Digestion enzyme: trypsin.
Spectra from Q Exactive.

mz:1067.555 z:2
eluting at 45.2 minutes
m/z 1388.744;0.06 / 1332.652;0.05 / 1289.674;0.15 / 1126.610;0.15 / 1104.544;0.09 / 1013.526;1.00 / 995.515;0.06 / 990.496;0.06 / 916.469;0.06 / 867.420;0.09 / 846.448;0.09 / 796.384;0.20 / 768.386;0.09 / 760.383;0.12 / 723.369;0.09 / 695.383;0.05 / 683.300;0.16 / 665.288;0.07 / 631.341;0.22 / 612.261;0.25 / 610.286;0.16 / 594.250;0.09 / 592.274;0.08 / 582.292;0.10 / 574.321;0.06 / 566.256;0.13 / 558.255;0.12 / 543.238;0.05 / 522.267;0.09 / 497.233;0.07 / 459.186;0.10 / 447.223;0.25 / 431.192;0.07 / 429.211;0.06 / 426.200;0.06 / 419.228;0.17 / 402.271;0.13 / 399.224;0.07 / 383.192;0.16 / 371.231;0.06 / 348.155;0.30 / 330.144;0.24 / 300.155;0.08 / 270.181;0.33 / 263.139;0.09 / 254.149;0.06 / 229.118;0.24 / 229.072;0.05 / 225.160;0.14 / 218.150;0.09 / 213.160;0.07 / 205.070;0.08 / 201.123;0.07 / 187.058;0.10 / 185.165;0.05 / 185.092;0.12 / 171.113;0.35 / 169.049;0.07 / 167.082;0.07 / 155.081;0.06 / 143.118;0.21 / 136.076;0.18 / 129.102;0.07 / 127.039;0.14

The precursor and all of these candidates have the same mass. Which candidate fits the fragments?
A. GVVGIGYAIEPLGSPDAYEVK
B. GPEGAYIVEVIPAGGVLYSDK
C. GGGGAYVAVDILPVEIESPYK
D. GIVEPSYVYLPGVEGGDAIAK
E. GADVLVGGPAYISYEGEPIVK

(D)

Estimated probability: 0.99
Interpreted peaks: 1013.526 y11 | 171.113 b2 | 270.181 b3 | 348.155 PSY internal | 447.223 PSYV internal | 330.144 PSY-H2O internal | 631.341 y7 | 143.118 a2 | 136.076 immonium Y | 610.286 PSYVY internal | 383.192 PGVE internal | 1289.674 y13 | 1126.610 y12 | 402.271 y4 | 760.383 y8 | 218.150 y2 | 723.369 PSYVYL internal | 300.155 DAI internal | 129.102 y1-H2O | 497.233 PGVEGG internal | 201.123 y2-NH3 | 399.224 b4 | 916.469 y10 | 995.515 y11-H2O | 574.321 y6 | 254.149 PGV internal | 426.200 YVY internal | 990.496 b9-H2O | 1388.744 y14 | 371.231 a4